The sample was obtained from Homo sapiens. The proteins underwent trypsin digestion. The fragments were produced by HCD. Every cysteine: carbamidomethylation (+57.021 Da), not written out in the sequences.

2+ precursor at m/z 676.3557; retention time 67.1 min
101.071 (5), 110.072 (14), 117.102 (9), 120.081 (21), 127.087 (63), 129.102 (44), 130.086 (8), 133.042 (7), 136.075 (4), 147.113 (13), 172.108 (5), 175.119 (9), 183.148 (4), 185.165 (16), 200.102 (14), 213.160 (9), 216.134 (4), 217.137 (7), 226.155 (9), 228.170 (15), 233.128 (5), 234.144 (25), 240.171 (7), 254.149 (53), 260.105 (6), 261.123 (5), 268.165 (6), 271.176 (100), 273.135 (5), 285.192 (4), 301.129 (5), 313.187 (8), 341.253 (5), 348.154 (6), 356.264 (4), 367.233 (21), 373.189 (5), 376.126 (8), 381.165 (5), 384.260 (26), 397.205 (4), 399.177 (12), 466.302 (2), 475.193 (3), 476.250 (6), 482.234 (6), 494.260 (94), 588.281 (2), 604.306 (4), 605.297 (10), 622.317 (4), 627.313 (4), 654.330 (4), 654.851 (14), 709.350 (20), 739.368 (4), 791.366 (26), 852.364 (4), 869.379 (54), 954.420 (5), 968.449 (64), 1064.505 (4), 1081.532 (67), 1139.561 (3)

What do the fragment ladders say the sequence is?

The precursor is at m/z 676.3557, its charge is 2+, and its neutral mass is 1350.697 Da.

Start at 19.018 (water plus a proton) and follow the y series from the C-terminus:
y1 147.113: +128.095 = K
y2 234.144: +87.031 = S
y3 397.205: +163.061 = Y
y4 494.260: +97.055 = P
y5 622.317: +128.057 = Q
y6 709.350: +87.033 = S
y7 869.379: +160.029 = C(+57.02)
y8 968.449: +99.070 = V
y9 1081.532: +113.083 = L/I
Intact peptide (MH+) less the final y ion: 270.17 = a stretch that the mass alone does not identify

In the b series, reading runs from the N-terminus and begins at a proton (1.007):
b ion 271.176: +270.169 = a stretch that the mass alone does not identify
b ion 384.260: +113.084 = L/I

Together the steps give (270.169 Da)LVCSQPYSK, with each open stretch written as its mass. Read L as L or I.

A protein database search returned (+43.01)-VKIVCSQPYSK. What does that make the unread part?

270.169 = (+43.01)-VK (calculated 270.169)
Whole peptide: calculated 1350.697 Da, measured 1350.697.

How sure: 0.99
Peak labels: Q immonium at 101.07, y1-H2O at 129.10, y1-NH3 at 130.09, C(cam) immonium at 133.04, Y immonium at 136.08, y1 at 147.11, int IV-CO at 185.17, int IV at 213.16, y2-H2O at 216.13, int PY-CO at 233.13, y2 at 234.14, b2-NH3 at 254.15, int VC at 260.11, int PY at 261.12, b2 at 271.18, int KIV at 341.25, int PYS at 348.15, a3 at 356.26, b3-NH3 at 367.23, int IVC at 373.19, int CSQ at 376.13, b3 at 384.26, y3 at 397.21, b4-NH3 at 466.30, int VCSQ at 475.19, y4-H2O at 476.25, y4 at 494.26, y5-H2O at 604.31, y5-NH3 at 605.30, y5 at 622.32, y6 at 709.35, y7 at 869.38, y8 at 968.45, y9-NH3 at 1064.51, y9 at 1081.53